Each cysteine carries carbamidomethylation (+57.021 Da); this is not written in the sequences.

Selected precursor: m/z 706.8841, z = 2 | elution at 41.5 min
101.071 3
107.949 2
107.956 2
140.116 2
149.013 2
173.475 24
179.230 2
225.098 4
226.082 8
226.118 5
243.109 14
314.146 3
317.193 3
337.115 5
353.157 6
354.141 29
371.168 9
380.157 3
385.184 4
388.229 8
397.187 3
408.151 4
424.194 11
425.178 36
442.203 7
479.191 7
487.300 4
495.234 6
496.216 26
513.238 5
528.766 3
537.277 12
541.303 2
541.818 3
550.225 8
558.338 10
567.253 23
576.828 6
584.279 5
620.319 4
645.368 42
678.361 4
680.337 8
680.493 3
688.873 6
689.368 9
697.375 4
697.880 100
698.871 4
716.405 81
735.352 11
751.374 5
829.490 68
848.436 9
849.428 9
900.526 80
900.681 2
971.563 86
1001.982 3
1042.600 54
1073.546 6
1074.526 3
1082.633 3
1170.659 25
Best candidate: QNQAAALASAVAAAR - 99%
PTMs: none
Calculated monoisotopic mass: 1411.7532 Da
Mass error: +0.3 ppm
Share of listed intensity explained: 82%
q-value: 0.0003
Protein match: GYF domain-containing protein (mpd2, B6K087)
Species: Schizosaccharomyces japonicus
Observed mass: 1411.754 Da
Order not shown by the fragments: Q1-N2, A13-R15
What each peak is: 101.071 = a1, 225.098 = b2-H2O, 226.082 = b2-NH3, 243.109 = b2, 314.146 = internal-NQA, 317.193 = y3, 353.157 = b3-H2O, 354.141 = b3-NH3, 371.168 = b3, 385.184 = internal-NQAA, 388.229 = y4, 424.194 = b4-H2O, 425.178 = b4-NH3, 442.203 = b4, 487.300 = y5, 495.234 = b5-H2O, 496.216 = b5-NH3, 513.238 = b5, 558.338 = y6, 567.253 = b6-NH3, 576.828 = y13-H2O++, 584.279 = b6, 645.368 = y7, 680.337 = b7-NH3, 697.880 = p-H2O++, 716.405 = y8, 751.374 = b8-NH3, 829.490 = y9, 900.526 = y10, 971.563 = y11, 1042.600 = y12, 1170.659 = y13

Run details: Sample organism: Schizosaccharomyces japonicus. Recorded for this sample: material: vegetative cells; genotype: Pab2-TurboID fusion; treatment: bait: Pab2-TurboID proximity labeling; extract: streptavidin enrichment of biotinylated proteins. Cleavage enzyme: trypsin. Setup: Orbitrap Fusion, HCD.